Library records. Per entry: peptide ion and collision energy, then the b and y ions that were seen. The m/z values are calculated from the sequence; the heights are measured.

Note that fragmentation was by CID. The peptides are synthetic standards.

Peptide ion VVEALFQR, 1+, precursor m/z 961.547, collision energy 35
303.178(2)(y2)  328.187(3)(b3)  399.224(10)(b4)  450.246(3)(y3)  512.308(7)(b5)  563.330(10)(y4)  634.367(100)(y5)  659.376(8)(b6)  763.410(3)(y6)  787.435(10)(b7)
862.478(2)(y7)

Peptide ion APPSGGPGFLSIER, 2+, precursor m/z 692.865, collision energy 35
266.150(1)(b3)  304.162(1)(y2)  353.182(2)(b4)  410.203(3)(b5)  417.246(1)(y3)  467.225(5)(b6)  504.278(7)(y4)  608.820(62)(y12^2+)  617.362(8)(y5)  621.299(3)(b8)
657.346(100)(y13^2+)  764.430(2)(y6)  768.367(3)(b9)  821.452(1)(y7)  881.452(6)(b10)  918.504(15)(y8)  975.526(11)(y9)  1032.547(11)(y10)  1081.568(1)(b12)  1119.579(7)(y11)
1210.610(3)(b13)  1216.632(62)(y12)

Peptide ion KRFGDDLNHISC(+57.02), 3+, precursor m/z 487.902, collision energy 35
179.048(33)(y1)  258.615(1)(y4^2+)  266.081(43)(y2)  302.664(11)(b5^2+)  360.177(12)(b6^2+)  372.179(3)(y6^2+)  379.165(6)(y3)  416.719(12)(b7^2+)  429.692(2)(y7^2+)  473.741(1)(b8^2+)
516.224(3)(y4)  542.270(23)(b9^2+)  598.812(68)(b10^2+)  604.320(2)(b5)  630.266(17)(y5)  642.328(100)(b11^2+)  667.301(3)(y11^2+)  719.347(4)(b6)  743.350(7)(y6)  858.377(4)(y7)

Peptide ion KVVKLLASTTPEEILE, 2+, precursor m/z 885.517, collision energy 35
261.145(1)(y2)  327.239(3)(b3)  374.229(2)(y3)  455.334(5)(b4)  503.271(3)(y4)  568.418(10)(b5)  569.863(6)(b11^2+)  632.314(2)(y5)  634.385(3)(b12^2+)  681.502(32)(b6)
698.906(29)(b13^2+)  722.401(6)(y13^2+)  729.367(62)(y6)  752.539(58)(b7)  755.448(74)(b14^2+)  771.935(4)(y14^2+)  811.990(100)(b15^2+)  821.469(8)(y15^2+)  830.414(21)(y7)  839.571(20)(b8)
931.462(6)(y8)  940.619(22)(b9)  1018.494(21)(y9)  1041.667(63)(b10)  1089.531(17)(y10)  1138.719(2)(b11)  1202.615(7)(y11)  1267.762(8)(b12)  1315.699(3)(y12)  1396.805(13)(b13)
1443.794(4)(y13)  1509.889(10)(b14)  1542.863(3)(y14)  1641.931(3)(y15)

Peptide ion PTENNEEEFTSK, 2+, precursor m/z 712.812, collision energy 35
234.145(25)(y2)  328.150(8)(b3)  335.193(31)(y3)  435.198(6)(y7^2+)  442.193(17)(b4)  482.261(69)(y4)  549.241(17)(y9^2+)  556.236(19)(b5)  611.304(50)(y5)  613.762(8)(y10^2+)
664.286(33)(y11^2+)  685.279(28)(b6)  740.346(67)(y6)  814.321(11)(b7)  869.389(53)(y7)  943.364(22)(b8)  983.432(50)(y8)  1090.432(17)(b9)  1097.475(81)(y9)  1191.480(11)(b10)
1226.517(100)(y10)  1278.512(6)(b11)  1327.565(47)(y11)

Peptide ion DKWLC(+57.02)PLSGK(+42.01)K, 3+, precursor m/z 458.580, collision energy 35
147.113(2)(y1)  159.113(1)(y2^2+)  215.608(1)(b3^2+)  231.140(2)(y4^2+)  244.129(4)(b2)  272.150(2)(b4^2+)  287.682(2)(y5^2+)  317.218(10)(y2)  336.208(100)(y6^2+)  352.165(86)(b5^2+)
374.240(24)(y3)  400.692(15)(b6^2+)  416.223(57)(y7^2+)  430.208(64)(b3)  472.765(1)(y8^2+)  500.750(35)(b8^2+)  543.293(29)(b4)  565.805(10)(y9^2+)  574.356(7)(y5)  614.313(6)(b10^2+)
629.852(1)(y10^2+)  671.409(56)(y6)  703.323(42)(b5)  800.376(3)(b6)  913.460(2)(b7)

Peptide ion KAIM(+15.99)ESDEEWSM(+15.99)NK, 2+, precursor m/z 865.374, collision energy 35
396.184(3)(b7^2+)  495.223(9)(y4)  589.301(6)(b5)  676.333(3)(b6)  681.302(12)(y5)  709.266(3)(y11^2+)  791.360(16)(b7)  792.321(9)(b13^2+)  801.327(100)(y13^2+)  810.345(6)(y6)
920.403(6)(b8)  939.388(12)(y7)  1049.446(12)(b9)  1054.415(3)(y8)  1141.447(9)(y9)  1235.525(9)(b10)  1270.489(6)(y10)

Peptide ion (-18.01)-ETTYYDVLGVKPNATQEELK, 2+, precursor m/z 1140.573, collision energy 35
389.239(1)(y3)  477.198(31)(b4)  518.282(3)(y4)  579.312(2)(y10^2+)  628.846(2)(y11^2+)  640.261(29)(b5)  646.341(3)(y5)  657.357(1)(y12^2+)  713.899(2)(y13^2+)  747.388(6)(y6)
755.288(43)(b6)  763.433(32)(y14^2+)  818.425(6)(y7)  820.946(6)(y15^2+)  854.357(38)(b7)  881.936(2)(b16^2+)  902.478(6)(y16^2+)  932.468(5)(y8)  946.457(1)(b17^2+)  967.441(14)(b8)
984.010(3)(y17^2+)  1024.462(24)(b9)  1029.521(100)(y9)  1034.533(3)(y18^2+)  1123.531(8)(b10)  1157.616(58)(y10)  1256.684(11)(y11)  1313.706(58)(y12)  1426.790(26)(y13)  1462.721(2)(b13)
1525.858(4)(y14)  1640.885(5)(y15)  1803.949(1)(y16)  1891.907(2)(b17)